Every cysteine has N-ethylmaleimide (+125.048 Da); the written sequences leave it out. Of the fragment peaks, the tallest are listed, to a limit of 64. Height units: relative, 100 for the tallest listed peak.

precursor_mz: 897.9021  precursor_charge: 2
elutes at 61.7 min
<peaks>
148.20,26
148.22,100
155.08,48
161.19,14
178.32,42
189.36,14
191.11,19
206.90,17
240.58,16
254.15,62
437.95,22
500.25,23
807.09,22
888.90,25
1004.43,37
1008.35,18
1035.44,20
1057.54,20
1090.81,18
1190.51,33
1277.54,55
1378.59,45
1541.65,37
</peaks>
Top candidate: PGVYTSWDDCSAQIK
Confidence in the match: more likely than not
Competing matches: PGVYTSWDECSAQVK, less likely
Matched peaks (first sequence):
155.08	b2
254.15	b3
500.25	b5-H2O
888.90	parent-H2O(2+)
1004.43	y8
1190.51	y9
1277.54	y10
1378.59	y11
1541.65	y12

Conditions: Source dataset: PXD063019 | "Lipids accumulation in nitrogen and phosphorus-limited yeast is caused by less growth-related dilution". Species listed for the study: Yarrowia lipolytica and Rhodotorula toruloides. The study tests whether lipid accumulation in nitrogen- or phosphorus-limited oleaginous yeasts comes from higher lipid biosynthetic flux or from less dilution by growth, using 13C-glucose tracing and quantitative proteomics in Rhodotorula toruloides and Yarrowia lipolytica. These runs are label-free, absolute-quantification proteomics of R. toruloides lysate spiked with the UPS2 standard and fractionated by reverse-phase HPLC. Sample conditions: strain: IFO0880; material: cells; method: label-free data-dependent acquisition, Orbitrap Fusion Lumos. Digestion of the proteins employed trypsin. Ion dissociation was performed by HCD.